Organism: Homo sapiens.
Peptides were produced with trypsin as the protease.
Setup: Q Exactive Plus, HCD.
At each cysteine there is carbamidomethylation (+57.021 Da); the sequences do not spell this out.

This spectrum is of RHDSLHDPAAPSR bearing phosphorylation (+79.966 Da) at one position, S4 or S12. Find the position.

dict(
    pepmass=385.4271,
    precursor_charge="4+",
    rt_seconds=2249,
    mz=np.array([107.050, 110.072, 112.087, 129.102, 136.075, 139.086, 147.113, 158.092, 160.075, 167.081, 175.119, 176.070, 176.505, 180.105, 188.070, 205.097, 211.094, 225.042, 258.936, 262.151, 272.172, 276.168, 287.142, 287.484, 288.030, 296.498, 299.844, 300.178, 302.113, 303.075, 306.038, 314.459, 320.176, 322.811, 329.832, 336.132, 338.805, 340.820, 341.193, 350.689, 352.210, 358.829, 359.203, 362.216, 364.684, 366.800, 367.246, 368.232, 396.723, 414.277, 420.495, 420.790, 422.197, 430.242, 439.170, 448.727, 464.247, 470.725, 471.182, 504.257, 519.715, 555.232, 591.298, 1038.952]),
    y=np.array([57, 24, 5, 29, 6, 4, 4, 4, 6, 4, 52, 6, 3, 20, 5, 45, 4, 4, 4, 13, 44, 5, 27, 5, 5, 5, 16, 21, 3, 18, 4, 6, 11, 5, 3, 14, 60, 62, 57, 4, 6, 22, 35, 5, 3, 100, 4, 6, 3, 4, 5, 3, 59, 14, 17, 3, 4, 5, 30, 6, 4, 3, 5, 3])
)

S4 is the modified position, so the peptide reads RHDS[+79.9663]LHDPAAPSR. Looking at y3(2+) at 180.105, y3 at 359.203 and b7(2+) at 471.182, the match is with S4, not with S12.

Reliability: almost certain
Peak annotations: Imm-H 110.072 | Imm-R-17 112.087 | y1-17 158.092 | y1 175.119 | y3(2+) 180.105 | y2 262.151 | b7(3+) 314.459 | b5-18(2+) 336.132 | y3-18 341.193 | y3 359.203 | b6-98(2+) 364.684 | b7-98(2+) 422.197 | y4 430.242 | b8-98(2+) 470.725 | b7(2+) 471.182 | b8(2+) 519.715 | b9(2+) 555.232 | b5-98 591.298